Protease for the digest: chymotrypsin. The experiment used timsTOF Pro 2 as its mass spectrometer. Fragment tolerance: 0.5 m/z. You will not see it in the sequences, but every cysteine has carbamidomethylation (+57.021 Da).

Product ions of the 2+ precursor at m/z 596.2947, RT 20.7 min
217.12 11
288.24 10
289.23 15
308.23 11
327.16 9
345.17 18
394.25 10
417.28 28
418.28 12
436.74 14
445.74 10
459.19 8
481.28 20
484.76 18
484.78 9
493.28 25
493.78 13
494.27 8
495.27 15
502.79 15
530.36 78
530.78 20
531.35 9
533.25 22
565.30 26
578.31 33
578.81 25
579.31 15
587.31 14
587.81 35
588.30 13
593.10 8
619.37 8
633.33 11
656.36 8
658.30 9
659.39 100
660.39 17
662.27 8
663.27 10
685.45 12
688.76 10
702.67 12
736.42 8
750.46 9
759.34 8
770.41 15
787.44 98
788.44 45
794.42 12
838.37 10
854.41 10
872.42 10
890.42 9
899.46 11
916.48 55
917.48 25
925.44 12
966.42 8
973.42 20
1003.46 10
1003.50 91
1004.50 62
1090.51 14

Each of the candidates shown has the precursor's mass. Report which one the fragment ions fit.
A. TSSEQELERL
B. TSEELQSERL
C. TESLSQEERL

TSSEQELERL, choice A.

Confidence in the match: confident, 99%
Matched peaks:
* 288.24 = y2
* 394.25 = y6^2
* 417.28 = y3
* 530.36 = y4
* 533.25 = b5
* 587.31 = prec-H2O^2
* 659.39 = y5
* 660.39 = y5 13C
* 662.27 = b6
* 770.41 = y6-NH3
* 787.44 = y6
* 788.44 = y6 13C
* 899.46 = y7-NH3
* 916.48 = y7
* 917.48 = y7 13C
* 1003.50 = y8
* 1004.50 = y8 13C
* 1090.51 = y9